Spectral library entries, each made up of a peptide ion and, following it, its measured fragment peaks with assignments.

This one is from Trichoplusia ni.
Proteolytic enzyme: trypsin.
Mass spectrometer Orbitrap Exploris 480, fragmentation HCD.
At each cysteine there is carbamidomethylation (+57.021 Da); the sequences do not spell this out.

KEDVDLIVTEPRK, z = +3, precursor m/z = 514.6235
- 955.586  2 = y8
- 886.534  4
- 842.509  12 = y7
- 813.435  44 = b7
- 796.416  3 = b7-NH3
- 795.425  3 = b7-H2O
- 785.443  7 = a7
- 773.452  17
- 729.426  98 = y6
- 711.413  6 = y6-H2O
- 700.352  83 = b6
- 696.707  3
- 686.337  3
- 683.331  8 = b6-NH3
- 682.343  8 = b6-H2O
- 674.384  25
- 672.357  16 = a6
- 656.375  2
- 655.336  2
- 630.357  100 = y5
- 613.328  4 = y5-NH3
- 612.350  2 = y5-H2O
- 603.347  6
- 602.330  3
- 601.334  12
- 587.267  37 = b5
- 586.326  3
- 572.256  4
- 570.243  7 = b5-NH3
- 569.256  7 = b5-H2O
- 554.298  3
- 541.261  3
- 529.310  18 = y4
- 524.295  2
- 511.298  2 = y4-H2O
- 507.281  3 = b9(2+)
- 506.227  3
- 502.262  12
- 484.251  3 = int. TEPR
- 484.211  5
- 483.258  2
- 475.206  5
- 473.190  2
- 472.240  8 = b4
- 469.204  14
- 462.716  3
- 460.200  4
- 459.171  3 = int. EDVD
- 443.214  4 = int. DVDL
- 441.163  3
- 430.265  3
- 415.218  2
- 400.266  75 = y3
- 383.241  7 = y3-NH3
- 383.206  2 = int. EPR
- 373.172  5 = b3
- 371.125  3
- 370.129  3
- 365.216  10 = y6(2+)
- 344.146  3 = int. EDV
- 340.110  3
- 335.130  2
- 330.130  5 = int. DVD
- 315.681  9 = y5(2+)
- 305.182  5
- 299.362  2
- 290.991  2
- 272.172  13
- 260.196  2
- 258.145  4 = b2
- 256.196  2
- 256.166  7
- 254.161  4 = int. PR
- 245.076  3 = int. ED
- 240.134  2 = b2-H2O
- 231.098  4 = int. TE
- 230.150  2 = a2
- 229.119  2 = int. DL
- 227.102  2 = int. EP
- 213.160  4 = int. IV
- 211.144  5
- 203.103  5 = int. TE-CO
- 201.124  7 = int. VT
- 199.108  3 = int. EP-CO
- 193.097  4
- 185.165  12 = int. IV-CO
- 183.113  3 = int. VT-H2O
- 173.129  3 = int. VT-CO
- 157.133  2
- 157.097  2
- 147.113  13 = y1
- 146.918  2
- 146.492  2
- 143.082  5
- 136.076  6
- 130.086  8 = y1-NH3
- 130.065  8
- 129.102  28 = y1-H2O
- 120.464  2
- 120.081  2
Est. probability: 99%